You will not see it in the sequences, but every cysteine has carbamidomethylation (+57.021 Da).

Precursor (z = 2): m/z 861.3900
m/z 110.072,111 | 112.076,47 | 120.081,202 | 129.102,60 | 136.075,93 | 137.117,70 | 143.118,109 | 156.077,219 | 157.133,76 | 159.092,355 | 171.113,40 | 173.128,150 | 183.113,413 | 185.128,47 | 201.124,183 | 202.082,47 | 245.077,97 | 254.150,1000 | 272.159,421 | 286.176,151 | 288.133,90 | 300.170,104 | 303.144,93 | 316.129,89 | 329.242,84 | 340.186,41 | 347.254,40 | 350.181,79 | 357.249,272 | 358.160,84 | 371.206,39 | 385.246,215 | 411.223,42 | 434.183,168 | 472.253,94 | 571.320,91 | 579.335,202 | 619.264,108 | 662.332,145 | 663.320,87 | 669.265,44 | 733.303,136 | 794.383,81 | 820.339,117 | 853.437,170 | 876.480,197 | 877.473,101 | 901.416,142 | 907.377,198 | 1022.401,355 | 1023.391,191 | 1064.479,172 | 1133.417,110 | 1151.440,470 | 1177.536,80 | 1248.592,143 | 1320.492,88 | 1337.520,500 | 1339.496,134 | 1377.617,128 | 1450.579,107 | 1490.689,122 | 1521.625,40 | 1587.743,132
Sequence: VTALWEDSSNGQMFH
Match confidence: secure, 99%
Elemental formula: C75H108N20O25S; Share of listed intensity explained: 70%; Protein's organism: Homo sapiens; Observed mass: 1720.765 Da; Residues the ladder does not order: V1-T2, G11-Q12
Annotation:
- b3-H2O+, 254.150
- y11+, 1337.520
- y10+, 1151.440
- b3+, 272.159
- b2-H2O+, 183.113
- W immonium, 159.092
- y9+, 1022.401
- a4+, 357.249
- y1+, 156.077
- b4+, 385.246
- F immonium, 120.081
- y8+, 907.377
- b2+, 201.124
- y3+, 434.183
- TAL internal, 286.176
- a2+, 173.128
- y6+, 733.303
- y7+, 820.339
- H immonium, 110.072
- y10-H2O+, 1133.417
- y5+, 619.264
- y12+, 1450.579
- LW internal, 300.170
- ED internal, 245.077
- TALW internal, 472.253
- y2+, 303.144
- b5+, 571.320
- WE-CO internal, 288.133
- WE internal, 316.129
- y11-NH3+, 1320.492
- AL-CO internal, 157.133
- AL internal, 185.128
- SN internal, 202.082
- y11++, 669.265
- y13+, 1521.625
- ALW internal, 371.206

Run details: Biological source: Homo sapiens. The sample: material: formalin-fixed paraffin-embedded tumor tissue; clinical group: diffuse large B-cell lymphoma; mixed: patient tumor and super-SILAC cell line standard; extract: tryptic peptides, strong anion exchange fractionation. Method used for fragmentation: HCD.